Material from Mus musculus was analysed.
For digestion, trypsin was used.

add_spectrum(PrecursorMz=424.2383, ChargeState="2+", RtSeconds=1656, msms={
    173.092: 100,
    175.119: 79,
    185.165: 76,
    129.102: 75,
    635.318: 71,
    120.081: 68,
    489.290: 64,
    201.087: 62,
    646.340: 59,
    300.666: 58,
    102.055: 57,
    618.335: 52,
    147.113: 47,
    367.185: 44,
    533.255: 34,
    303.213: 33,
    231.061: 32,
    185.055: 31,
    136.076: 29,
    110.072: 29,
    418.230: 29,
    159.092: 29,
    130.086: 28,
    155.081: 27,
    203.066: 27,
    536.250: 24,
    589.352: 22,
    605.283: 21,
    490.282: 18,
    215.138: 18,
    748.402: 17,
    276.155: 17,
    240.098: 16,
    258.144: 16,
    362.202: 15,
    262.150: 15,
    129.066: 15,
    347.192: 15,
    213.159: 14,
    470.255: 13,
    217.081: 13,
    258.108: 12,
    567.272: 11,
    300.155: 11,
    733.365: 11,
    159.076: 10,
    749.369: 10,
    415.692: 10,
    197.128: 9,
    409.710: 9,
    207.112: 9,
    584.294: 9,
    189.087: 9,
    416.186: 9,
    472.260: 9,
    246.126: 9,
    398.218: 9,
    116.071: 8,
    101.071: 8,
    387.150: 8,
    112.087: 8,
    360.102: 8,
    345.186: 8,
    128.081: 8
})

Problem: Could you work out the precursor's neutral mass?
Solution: From (m/z − 1.00728) × 2 we get 846.462 Da.

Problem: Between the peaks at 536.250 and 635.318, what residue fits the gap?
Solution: The observed gap, 99.068, agrees with the residue mass of valine (V), 99.068.

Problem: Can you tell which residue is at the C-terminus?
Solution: The residue is lysine (K).

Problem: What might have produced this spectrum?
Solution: VIVC(+71.04)NTK
Certainty: probable

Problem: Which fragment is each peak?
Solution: 147.113 = y1 +K, 362.202 = y3 +NT, 536.250 = y4 +C(+71.04), 635.318 = y5 +V, 748.402 = y6 +I, 213.159 = b2 +VI, 129.102 = y1-H2O, 130.086 = y1-NH3, 185.165 = a2

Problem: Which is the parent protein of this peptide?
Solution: Galectin-3 (Lgals3, P16110), residues 184 to 190.

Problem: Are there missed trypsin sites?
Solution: Zero.

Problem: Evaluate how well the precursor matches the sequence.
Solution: The deviation from the calculated m/z of 424.2389 is -1.5 ppm.